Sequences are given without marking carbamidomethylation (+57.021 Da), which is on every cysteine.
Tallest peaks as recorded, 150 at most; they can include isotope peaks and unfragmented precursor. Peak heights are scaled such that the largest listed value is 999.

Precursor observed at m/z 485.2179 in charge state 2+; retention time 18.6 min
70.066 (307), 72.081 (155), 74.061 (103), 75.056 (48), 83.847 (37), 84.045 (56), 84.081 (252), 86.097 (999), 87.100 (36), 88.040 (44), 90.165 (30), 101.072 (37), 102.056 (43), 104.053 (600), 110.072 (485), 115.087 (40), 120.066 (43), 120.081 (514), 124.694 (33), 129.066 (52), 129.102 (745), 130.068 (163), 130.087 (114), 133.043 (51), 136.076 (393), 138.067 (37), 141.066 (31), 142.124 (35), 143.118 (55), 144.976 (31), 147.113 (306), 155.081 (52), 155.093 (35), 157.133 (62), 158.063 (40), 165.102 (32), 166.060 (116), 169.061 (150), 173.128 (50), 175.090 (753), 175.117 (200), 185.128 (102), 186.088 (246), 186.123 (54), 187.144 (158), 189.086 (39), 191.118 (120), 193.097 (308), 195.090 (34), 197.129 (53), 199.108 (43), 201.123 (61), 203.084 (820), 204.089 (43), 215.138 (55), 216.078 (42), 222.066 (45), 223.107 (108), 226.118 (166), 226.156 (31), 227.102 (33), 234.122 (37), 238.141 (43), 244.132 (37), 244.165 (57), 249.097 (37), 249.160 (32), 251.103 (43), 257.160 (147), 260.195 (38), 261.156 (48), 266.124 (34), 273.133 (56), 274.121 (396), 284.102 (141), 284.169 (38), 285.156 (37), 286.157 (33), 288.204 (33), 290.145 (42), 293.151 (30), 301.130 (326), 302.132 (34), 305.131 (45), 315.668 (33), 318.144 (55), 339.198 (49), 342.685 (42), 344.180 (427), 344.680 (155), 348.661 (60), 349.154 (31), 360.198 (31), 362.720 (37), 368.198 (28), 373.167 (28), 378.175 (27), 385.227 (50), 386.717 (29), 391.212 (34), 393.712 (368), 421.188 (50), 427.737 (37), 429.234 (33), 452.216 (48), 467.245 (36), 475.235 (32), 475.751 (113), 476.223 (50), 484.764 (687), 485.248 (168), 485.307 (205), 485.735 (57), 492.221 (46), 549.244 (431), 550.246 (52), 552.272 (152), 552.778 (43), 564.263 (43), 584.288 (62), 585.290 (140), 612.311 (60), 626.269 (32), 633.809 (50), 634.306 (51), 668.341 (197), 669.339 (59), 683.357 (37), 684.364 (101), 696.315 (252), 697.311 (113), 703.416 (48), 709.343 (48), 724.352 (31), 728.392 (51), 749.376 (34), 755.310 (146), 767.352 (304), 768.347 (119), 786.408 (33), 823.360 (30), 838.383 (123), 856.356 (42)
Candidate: MAAFGACNK
ID confidence: firm, 99%
Could also be: nothing close
Modifications: only the fixed ones
Molecular formula: C40H64N12O12S2
Calculated monoisotopic mass: 968.4208 Da
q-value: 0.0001
Order not shown by the fragments: none
What each peak is: imm. K-NH3 84.08; imm. M 104.05; imm. F 120.08; y1-H2O 129.10; y1-NH3 130.09; imm. C(cam) 133.04; y1 147.11; a2 175.09; b2 203.08; b2 13C 204.09; y2-NH3 244.13; y2 261.16; b3 274.12; y6^2+ 348.66; b4 421.19; y4 492.22; b6 549.24; b6 13C 550.25; y6 696.32; y7 767.35; y8 838.38
Probable co-eluting peptide: LTEGCSFR, charge 2, m/z 485.23; its peaks: y1 175.12; b2 215.14; b3 344.18; y5 626.27; y6 755.31; y7 856.36

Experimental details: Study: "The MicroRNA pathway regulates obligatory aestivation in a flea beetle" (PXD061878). Species: Psylliodes chrysocephalus. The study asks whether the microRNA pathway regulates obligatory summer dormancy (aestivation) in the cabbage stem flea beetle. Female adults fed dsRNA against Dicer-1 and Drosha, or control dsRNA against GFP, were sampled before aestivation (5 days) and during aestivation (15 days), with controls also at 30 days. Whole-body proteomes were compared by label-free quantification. Recorded for this sample: material: whole body, adult females (pool of 4). Cleaved with trypsin. Setup: Q Exactive, HCD.